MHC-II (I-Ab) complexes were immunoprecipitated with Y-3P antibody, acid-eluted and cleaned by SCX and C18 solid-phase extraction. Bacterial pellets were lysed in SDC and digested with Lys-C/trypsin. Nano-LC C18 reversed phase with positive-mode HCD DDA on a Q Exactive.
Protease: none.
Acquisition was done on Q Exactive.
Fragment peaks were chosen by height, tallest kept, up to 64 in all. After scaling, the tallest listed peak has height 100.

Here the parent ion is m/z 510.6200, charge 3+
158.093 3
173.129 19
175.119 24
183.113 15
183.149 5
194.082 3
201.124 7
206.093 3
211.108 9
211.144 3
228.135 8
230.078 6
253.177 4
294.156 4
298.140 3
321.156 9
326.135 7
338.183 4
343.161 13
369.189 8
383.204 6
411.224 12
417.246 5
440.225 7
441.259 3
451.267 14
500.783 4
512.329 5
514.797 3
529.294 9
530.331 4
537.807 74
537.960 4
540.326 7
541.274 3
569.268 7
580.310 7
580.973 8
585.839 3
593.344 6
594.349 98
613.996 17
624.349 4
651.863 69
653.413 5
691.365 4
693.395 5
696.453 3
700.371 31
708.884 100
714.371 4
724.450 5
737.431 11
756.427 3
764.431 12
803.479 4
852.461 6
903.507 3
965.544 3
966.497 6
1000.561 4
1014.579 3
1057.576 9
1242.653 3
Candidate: LNDLGPRALEIYR (prob. 99%)
Elemental formula: C68H112N20O20
Intensity explained: 69%
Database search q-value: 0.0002
Source protein: Disintegrin and metalloproteinase domain-containing protein 8 (Adam8, Q05910)
Precursor neutral mass: 1528.838 Da
Fragment annotation: 175.12 is y1; 338.18 is y2; 451.27 is y3; 580.31 is y4; 693.40 is y5; 764.43 is y6; 537.81 is y9²⁺; 594.35 is y10²⁺; 651.86 is y11²⁺; 708.88 is y12²⁺; 228.14 is b2; 343.16 is b3; 158.09 is y1-NH3; 321.16 is y2-NH3; 903.51 is y7-NH3; 1000.56 is y8-NH3; 500.78 is y8-NH3²⁺; 1057.58 is y9-NH3; 529.29 is y9-NH3²⁺; 585.84 is y10-NH3²⁺; 700.37 is y12-NH3²⁺; 211.11 is b2-NH3; 326.14 is b3-NH3; 230.08 is internal-ND